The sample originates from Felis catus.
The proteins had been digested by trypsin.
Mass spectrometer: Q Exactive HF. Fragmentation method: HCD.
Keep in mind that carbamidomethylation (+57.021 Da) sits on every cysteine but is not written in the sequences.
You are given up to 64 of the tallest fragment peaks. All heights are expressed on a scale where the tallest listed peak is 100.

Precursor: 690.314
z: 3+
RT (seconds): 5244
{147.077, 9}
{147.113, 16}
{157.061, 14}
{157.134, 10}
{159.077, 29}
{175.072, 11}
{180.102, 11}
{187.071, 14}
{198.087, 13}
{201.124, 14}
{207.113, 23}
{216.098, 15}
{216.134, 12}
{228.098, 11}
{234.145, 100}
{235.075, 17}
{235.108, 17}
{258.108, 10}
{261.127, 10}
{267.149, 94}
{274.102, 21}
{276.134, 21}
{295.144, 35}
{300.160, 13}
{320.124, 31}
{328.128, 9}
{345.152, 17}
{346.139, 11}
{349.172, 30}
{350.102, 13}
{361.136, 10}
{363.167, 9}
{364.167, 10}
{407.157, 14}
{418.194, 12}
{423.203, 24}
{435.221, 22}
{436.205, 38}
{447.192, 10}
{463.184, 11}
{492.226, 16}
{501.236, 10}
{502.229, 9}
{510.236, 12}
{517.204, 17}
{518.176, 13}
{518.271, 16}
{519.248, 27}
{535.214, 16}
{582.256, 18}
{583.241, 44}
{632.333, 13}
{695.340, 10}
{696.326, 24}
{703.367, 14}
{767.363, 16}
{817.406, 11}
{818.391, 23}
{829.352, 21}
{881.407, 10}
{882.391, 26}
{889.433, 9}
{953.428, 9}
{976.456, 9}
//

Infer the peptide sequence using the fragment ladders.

The 3+ precursor at m/z 690.314 corresponds to a neutral mass of 2067.920 Da.

The y series goes from the C-terminus, and its starting value is water plus a proton (19.018):
y1 147.113: +128.095 = K
y2 234.145: +87.032 = S
y3 349.172: +115.027 = a gap consistent with D
y4 436.205: +87.033 = S
y5 583.241: +147.036 = M(+15.99)
y6 696.326: +113.085 = L/I
y7 767.363: +71.037 = A
y8 882.391: +115.028 = D
y9 953.428: +71.037 = A
Whole peptide (MH+) minus the last y ion: 1115.50 = an open gap

b ions, from the N-terminus, starting at a proton (1.007):
b2 295.144: +294.137 = a gap consistent with F + F
b3 423.203: +128.059 = Q
b4 510.236: +87.033 = S
b? 829.352: +319.116 = an open gap

Across the two ladders, b 829.352 to the complement of y 953.428: 287.15 = perhaps M + R (order unknown)

That gives {294.137}QS{319.116}{287.15}ADALM(+15.99)S{115.027}SK; these steps do not settle the rest. Each L may be isoleucine.

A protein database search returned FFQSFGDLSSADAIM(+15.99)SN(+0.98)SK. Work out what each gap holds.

FF accounts for the 294.137 gap (calc. 294.137).
FGD accounts for the 319.116 gap (calc. 319.117).
LSS accounts for the 287.15 gap (calc. 287.148).
N(+0.98) accounts for the 115.027 gap (calc. 115.027).
Whole peptide: calculated 2067.910 Da, measured 2067.920.

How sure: almost certain
Ions assigned: 234.145 -> y2, 267.149 -> a2, 583.241 -> y5, 436.205 -> y4, 295.144 -> b2, 320.124 -> FGD internal, 349.172 -> y3, 159.077 -> SA internal, 882.391 -> y8, 423.203 -> b3, 696.326 -> y6, 818.391 -> y8-CH4SO, 207.113 -> SF-CO internal, 276.134 -> FQ internal, 829.352 -> b7, 274.102 -> SAD internal, 235.075 -> M(+15.99)S internal, 235.108 -> SF internal, 147.113 -> y1, 767.363 -> y7, 492.226 -> b4-H2O, 216.098 -> QS internal, 407.157 -> SFGD internal, 201.124 -> LS internal, 703.367 -> y7-CH4SO, 157.061 -> SS-H2O internal, 187.071 -> AD internal, 198.087 -> QS-H2O internal, 350.102 -> M(+15.99)SN(+0.98) internal, 510.236 -> b4, 216.134 -> y2-H2O, 418.194 -> y4-H2O, 175.072 -> SS internal, 463.184 -> IM(+15.99)SN(+0.98) internal, 361.136 -> SSAD internal, 258.108 -> ADA internal, 261.127 -> IM(+15.99) internal, 447.192 -> DAIM(+15.99) internal, 889.433 -> y9-CH4SO, 953.428 -> y9, 363.167 -> FQS internal, 976.456 -> y10-CH4SO, 147.077 -> SS-CO internal